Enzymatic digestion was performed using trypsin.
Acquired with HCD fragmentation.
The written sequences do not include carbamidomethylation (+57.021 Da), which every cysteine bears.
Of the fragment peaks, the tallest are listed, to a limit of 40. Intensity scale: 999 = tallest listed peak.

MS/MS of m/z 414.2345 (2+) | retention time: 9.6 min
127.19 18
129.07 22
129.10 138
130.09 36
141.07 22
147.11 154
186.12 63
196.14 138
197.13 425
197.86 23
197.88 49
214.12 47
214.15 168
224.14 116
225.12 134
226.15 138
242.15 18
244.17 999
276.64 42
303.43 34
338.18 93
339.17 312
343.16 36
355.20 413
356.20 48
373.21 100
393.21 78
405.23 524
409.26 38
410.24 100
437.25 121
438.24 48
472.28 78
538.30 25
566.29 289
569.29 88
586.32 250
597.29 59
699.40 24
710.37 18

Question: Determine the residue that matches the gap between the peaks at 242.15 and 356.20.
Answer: The residue matching the gap of 114.05 is asparagine (N), residue mass 114.04.

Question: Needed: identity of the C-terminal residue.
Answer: K, that is, lysine.

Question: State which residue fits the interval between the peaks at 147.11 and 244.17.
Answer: A residue mass of 97.05, that of proline (P), matches the observed gap of 97.06.

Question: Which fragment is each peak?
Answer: y1 at 147.11, y2 at 244.17, y3 at 373.21, y4 at 472.28, y5 at 586.32, y6 at 699.40, b2 at 242.15, b3 at 356.20, y1-H2O at 129.10, y1-NH3 at 130.09, y2-H2O at 226.15, y3-H2O at 355.20, y5-NH3 at 569.29, b2-H2O at 224.14, b2-NH3 at 225.12, b3-H2O at 338.18, b3-NH3 at 339.17, b4-H2O at 437.25, b4-NH3 at 438.24, b5-H2O at 566.29, a2 at 214.15, parent-H2O²⁺ at 405.23, internal NV-CO at 186.12, internal NV at 214.12, internal NVE at 343.16

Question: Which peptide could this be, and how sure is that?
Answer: QLNVEPK (near certain, 99%)

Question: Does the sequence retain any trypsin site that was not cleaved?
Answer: None present.

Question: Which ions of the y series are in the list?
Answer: y1, y2, y3, y4, y5 and y6.

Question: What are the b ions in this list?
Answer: b2 and b3.

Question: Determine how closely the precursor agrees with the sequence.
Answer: With a calculated m/z of 414.2347, the error comes to -0.5 ppm.